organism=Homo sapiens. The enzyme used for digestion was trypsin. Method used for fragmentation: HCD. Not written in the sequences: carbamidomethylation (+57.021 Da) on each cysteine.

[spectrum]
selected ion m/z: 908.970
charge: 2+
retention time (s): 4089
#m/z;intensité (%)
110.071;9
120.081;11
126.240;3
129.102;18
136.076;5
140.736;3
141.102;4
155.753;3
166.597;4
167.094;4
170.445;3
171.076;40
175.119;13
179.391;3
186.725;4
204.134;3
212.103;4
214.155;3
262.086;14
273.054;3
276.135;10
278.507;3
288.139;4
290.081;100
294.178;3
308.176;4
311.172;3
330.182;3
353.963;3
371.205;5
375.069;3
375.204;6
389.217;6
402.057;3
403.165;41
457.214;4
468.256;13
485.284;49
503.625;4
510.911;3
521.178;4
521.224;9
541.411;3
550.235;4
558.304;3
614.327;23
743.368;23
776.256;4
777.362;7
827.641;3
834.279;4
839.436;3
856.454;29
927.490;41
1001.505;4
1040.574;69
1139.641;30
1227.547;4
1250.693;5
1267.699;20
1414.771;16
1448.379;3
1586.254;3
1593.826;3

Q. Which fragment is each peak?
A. {"y(1)": 175.119, "y(4)": 485.284, "y(5)": 614.327, "y(6)": 743.368, "y(7)": 856.454, "y(8)": 927.490, "y(9)": 1040.574, "y(10)": 1139.641, "y(11)": 1267.699, "y(12)": 1414.771, "b(2)": 290.081, "b(3)": 403.165, "b(4)": 550.235, "b(6)": 777.362, "y(3)-NH3": 371.205, "y(4)-NH3": 468.256, "a(2)": 262.086, "internal PN": 212.103, "internal FQ": 276.135, "internal PNV": 311.172, "internal FQV": 375.204, "internal LFQ": 389.217, "imm. F": 120.081}

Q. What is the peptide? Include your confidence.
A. [Carbamyl]-DMLFQVLALEEPNVR
Chance of being right: 0.99

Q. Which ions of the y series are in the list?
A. y1, y4, y5, y6, y7, y8, y9, y10, y11 and y12.

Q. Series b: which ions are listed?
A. b2, b3, b4 and b6.